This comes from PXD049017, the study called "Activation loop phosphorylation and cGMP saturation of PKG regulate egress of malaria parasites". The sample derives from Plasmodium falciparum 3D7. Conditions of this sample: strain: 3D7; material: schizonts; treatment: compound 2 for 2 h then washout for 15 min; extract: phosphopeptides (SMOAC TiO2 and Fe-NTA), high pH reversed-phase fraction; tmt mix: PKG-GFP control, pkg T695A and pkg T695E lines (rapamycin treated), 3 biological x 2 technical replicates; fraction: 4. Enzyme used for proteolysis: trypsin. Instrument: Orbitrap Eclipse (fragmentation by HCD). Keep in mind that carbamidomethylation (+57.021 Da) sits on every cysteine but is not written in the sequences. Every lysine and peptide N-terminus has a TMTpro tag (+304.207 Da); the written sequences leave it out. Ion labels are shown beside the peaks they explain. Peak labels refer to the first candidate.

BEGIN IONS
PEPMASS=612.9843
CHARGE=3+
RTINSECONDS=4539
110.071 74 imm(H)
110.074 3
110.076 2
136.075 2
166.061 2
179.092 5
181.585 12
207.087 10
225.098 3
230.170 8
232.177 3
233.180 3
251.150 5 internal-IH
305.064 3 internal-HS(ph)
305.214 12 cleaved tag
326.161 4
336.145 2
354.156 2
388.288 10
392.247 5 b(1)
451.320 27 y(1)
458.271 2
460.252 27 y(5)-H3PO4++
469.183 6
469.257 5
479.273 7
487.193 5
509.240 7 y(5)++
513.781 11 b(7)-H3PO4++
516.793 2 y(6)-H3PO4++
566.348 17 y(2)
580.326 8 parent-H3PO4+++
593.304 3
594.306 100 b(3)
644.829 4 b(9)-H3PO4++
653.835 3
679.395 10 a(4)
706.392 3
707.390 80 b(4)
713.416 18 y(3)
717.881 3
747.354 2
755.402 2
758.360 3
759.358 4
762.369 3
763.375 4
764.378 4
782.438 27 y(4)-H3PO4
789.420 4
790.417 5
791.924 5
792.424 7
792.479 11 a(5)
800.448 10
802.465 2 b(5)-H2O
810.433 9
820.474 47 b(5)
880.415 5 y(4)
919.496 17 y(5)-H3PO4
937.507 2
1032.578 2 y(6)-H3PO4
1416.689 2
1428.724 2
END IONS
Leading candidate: SSDLIHS(ph)FDK [0.99]
Mods: phosphorylation on S7
Calculated monoisotopic mass: 1835.9316 Da
Protein: C2 domain-containing protein (PF3D7_1243900, Q8I4Z1)
Location: 1244-1253
Order not fixed by the main ion series: S2-D3